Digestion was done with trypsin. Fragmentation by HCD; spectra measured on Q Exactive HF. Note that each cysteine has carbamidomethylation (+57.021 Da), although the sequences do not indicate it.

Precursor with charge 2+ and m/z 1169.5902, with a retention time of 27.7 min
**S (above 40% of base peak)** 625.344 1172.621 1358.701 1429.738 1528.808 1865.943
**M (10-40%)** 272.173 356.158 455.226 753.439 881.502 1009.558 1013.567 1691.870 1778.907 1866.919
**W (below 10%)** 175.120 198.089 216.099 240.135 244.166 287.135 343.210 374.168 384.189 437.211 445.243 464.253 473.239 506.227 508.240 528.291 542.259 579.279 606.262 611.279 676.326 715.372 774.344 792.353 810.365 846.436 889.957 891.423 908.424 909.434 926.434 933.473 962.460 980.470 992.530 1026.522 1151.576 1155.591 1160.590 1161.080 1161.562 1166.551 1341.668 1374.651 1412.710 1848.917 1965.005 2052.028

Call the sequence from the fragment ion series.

Precursor m/z 1169.5902 at 2+ works out to 2337.166 Da neutral mass.

From a start of water plus a proton (19.018), the y ions read from the C-terminal end:
y1 175.120: +156.102 = R
y2 272.173: +97.053 = P
y3 343.210: +71.037 = A
y5 528.291: +185.081 = perhaps A + N, or G + Q (order unknown)
y6 625.344: +97.053 = P
y7 753.439: +128.095 = K
y8 881.502: +128.063 = Q
y9 1009.558: +128.056 = Q
y10 1172.621: +163.063 = Y
y11 1358.701: +186.080 = W
y12 1429.738: +71.037 = A
y13 1528.808: +99.070 = V
y14 1691.870: +163.062 = Y
y15 1778.907: +87.037 = S
y16 1865.943: +87.036 = S
y17 1965.005: +99.062 = V
y18 2052.028: +87.023 = S
Beyond the last y ion, up to the whole peptide (MH+): 286.15 = a gap, not read here

With a proton (1.007) as the starting point, the b ladder from the N-terminus reads:
b? 287.135: +286.128 = a gap, not read here
b? 374.168: +87.033 = S
b? 473.239: +99.071 = V
b? 810.365: +337.126 = a gap, not read here
b? 909.434: +99.069 = V
b? 980.470: +71.036 = A
b? 1166.551: +186.081 = W

From these steps alone: (286.128 Da)SVSSYVAWYQQKP(185.081 Da)APR.

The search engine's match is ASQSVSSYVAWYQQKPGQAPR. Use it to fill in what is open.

ASQ accounts for the 286.128 gap (calc. 286.128).
GQ accounts for the 185.081 gap (calc. 185.080).
The whole peptide comes to 2337.150 Da, against 2337.166 measured.

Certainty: 0.99
Fragment assignments:
- y(1), 175.120
- int SQ-H2O, 198.089
- int SQ, 216.099
- y(2), 272.173
- b(3), 287.135
- y(3), 343.210
- b(4)-H2O, 356.158
- b(4), 374.168
- a(5), 445.243
- b(5)-H2O, 455.226
- b(5), 473.239
- y(5), 528.291
- b(6)-H2O, 542.259
- y(6), 625.344
- y(12)++, 715.372
- y(7), 753.439
- b(8)-H2O, 792.353
- b(8), 810.365
- y(14)++, 846.436
- y(8), 881.502
- y(15)++, 889.957
- b(9)-H2O, 891.423
- b(9), 909.434
- y(16)++, 933.473
- b(10)-H2O, 962.460
- b(10), 980.470
- y(9)-NH3, 992.530
- y(9), 1009.558
- y(18)++, 1026.522
- y(10)-NH3, 1155.591
- precursor-H2O++, 1160.590
- precursor-NH3++, 1161.080
- b(11), 1166.551
- y(10), 1172.621
- y(11)-NH3, 1341.668
- y(11), 1358.701
- y(12)-NH3, 1412.710
- y(12), 1429.738
- y(13), 1528.808
- y(14), 1691.870
- y(15), 1778.907
- y(16)-NH3, 1848.917
- y(16), 1865.943
- y(17), 1965.005
- y(18), 2052.028